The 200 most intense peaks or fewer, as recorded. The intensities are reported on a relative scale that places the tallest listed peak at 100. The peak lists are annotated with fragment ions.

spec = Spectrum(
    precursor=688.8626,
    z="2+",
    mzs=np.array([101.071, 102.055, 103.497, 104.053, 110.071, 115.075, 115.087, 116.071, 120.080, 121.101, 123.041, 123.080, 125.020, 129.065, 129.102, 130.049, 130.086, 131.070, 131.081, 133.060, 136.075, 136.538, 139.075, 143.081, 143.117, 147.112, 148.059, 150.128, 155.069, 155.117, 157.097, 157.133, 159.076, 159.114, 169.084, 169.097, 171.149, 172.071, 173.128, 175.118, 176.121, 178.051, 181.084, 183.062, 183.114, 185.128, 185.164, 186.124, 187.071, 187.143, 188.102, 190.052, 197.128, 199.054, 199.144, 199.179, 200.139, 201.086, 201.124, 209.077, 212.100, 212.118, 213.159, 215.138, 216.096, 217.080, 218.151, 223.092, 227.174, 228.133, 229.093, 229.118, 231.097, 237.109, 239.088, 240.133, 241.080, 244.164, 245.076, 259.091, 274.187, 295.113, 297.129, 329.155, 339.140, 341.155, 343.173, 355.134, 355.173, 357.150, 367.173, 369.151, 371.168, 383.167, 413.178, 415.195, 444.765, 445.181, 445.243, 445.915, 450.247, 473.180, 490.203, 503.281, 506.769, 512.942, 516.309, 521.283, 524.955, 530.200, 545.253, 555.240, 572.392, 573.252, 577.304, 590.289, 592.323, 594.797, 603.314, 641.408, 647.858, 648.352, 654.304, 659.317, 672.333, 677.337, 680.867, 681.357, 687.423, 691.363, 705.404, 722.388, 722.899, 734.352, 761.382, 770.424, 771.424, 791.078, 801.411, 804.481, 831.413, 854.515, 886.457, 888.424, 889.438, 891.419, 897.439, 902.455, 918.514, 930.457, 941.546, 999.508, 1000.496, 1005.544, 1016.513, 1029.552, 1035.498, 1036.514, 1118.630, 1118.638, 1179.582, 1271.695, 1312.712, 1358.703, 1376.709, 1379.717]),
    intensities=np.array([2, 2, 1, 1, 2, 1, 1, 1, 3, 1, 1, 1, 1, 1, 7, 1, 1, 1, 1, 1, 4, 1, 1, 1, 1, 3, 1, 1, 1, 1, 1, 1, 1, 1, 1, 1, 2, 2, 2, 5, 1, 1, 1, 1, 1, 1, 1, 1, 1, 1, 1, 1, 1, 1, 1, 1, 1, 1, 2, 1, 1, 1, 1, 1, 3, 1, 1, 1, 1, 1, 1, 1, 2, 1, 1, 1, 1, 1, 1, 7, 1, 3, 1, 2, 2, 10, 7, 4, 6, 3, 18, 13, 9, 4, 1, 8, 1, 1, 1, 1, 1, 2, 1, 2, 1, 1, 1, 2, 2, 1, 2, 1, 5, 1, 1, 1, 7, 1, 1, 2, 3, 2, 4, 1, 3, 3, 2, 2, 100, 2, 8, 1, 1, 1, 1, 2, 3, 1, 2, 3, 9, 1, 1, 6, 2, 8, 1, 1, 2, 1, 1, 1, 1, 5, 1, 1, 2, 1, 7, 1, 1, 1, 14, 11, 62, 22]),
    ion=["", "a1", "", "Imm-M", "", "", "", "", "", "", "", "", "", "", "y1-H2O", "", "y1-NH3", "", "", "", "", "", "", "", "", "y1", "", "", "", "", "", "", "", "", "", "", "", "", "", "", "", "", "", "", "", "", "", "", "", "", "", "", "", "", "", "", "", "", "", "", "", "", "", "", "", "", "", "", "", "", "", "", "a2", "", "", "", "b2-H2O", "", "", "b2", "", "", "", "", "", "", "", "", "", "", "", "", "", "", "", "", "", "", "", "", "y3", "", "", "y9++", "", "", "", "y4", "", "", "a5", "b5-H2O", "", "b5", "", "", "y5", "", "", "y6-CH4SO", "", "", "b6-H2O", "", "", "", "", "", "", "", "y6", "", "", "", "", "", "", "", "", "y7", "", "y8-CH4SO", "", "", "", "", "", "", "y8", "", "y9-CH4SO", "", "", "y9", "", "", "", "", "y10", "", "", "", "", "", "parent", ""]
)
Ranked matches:
1. EELSNVLAAM(ox)RK - 0.99
PTMs: oxidation on M10 | Chemical formula: C57H101N17O20S | Monoisotopic mass: 1375.7130 Da | Matched intensity: 25% | Protein: Large ribosomal subunit protein eL36 (RPL36, Q9Y3U8) | Position in protein: 88-99 | Order not fixed by the main ion series: M10-R11

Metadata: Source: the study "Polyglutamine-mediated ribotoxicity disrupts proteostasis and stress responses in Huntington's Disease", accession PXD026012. The study covers Homo sapiens and Mus musculus. Experimental condition: method: HCD, Orbitrap MS/MS peak list (MaxQuant). The proteins underwent trypsin digestion. Charge deconvolution was applied to those fragments whose charge was readable.